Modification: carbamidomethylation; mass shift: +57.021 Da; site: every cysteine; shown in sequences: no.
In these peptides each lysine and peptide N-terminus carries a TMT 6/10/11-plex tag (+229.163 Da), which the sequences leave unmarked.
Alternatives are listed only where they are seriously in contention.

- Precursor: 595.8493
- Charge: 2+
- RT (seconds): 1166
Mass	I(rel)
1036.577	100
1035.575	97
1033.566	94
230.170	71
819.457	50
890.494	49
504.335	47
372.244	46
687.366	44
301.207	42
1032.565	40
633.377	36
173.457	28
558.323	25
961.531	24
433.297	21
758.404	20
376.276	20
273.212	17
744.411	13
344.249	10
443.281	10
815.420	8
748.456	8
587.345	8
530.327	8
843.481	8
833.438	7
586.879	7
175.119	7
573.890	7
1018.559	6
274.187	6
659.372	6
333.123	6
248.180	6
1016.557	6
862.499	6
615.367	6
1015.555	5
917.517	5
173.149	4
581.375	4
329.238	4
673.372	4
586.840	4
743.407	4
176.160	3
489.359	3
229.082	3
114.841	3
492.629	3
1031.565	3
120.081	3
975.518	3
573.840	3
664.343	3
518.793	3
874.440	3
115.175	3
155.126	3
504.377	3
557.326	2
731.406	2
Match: AAWEAGK (prob. 0.99)
Calculated mass: 1189.6861 Da | Error: -1.7 ppm | Explained intensity: 48% | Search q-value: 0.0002 | Protein match: Acetyl-CoA acetyltransferase, mitochondrial (ACAT1, P24752) | Location: 224-230 | Residues whose order the peaks leave open: none
Fragment matches: intact tag (230.17), a1+ (273.21), b1+ (301.21), a2+ (344.25), b2+ (372.24), y1+ (376.28), y2+ (433.30), y3+ (504.34), a3+ (530.33), b3+ (558.32), precursor-H2O++ (586.84), y4-H2O+ (615.37), y4+ (633.38), a4+ (659.37), b4+ (687.37), b5+ (758.40), b6+ (815.42), y5+ (819.46), y6+ (890.49)

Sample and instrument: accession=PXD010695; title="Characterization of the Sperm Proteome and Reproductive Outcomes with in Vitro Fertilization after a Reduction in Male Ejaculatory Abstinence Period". organism=Homo sapiens. Recorded for this sample: material: sperm from semen; clinical group: normal. Proteolysis was carried out with trypsin. Fragmentation by HCD; spectra measured on Orbitrap Fusion.